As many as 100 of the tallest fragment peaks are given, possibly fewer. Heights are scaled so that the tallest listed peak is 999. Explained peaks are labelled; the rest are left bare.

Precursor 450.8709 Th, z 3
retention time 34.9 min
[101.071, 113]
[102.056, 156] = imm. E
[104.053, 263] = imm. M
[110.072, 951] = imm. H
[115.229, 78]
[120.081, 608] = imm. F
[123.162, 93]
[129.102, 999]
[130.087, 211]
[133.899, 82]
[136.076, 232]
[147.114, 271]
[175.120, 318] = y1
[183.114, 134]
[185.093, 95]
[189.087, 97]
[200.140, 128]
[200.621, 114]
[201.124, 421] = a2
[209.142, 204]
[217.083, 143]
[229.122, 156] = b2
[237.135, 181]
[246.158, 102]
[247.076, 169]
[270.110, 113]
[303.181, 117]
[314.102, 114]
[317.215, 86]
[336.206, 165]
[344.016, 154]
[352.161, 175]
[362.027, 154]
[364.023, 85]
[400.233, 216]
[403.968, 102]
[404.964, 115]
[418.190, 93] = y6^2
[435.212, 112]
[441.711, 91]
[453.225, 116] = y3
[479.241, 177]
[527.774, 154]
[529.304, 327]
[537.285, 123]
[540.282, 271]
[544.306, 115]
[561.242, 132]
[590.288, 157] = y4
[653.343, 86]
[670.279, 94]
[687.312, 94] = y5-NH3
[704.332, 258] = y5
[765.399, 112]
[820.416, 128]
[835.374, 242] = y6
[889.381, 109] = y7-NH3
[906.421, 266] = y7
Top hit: LDSEAMNHFMR, 99%
Mods: none
Elemental formula: C56H87N17O18S2
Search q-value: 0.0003
Source protein: ATPase expression protein 3 (AEP3, Q12089)
Position in protein: 396-406
Organism: Saccharomyces cerevisiae
Measured neutral mass: 1349.591 Da

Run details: The sample analysed here came from Saccharomyces cerevisiae. Recorded for this sample: material: mitochondria; genotype: wild type; method: Orbitrap Exploris 480, DDA positive mode. Protease used: trypsin. Precursors were fragmented using HCD.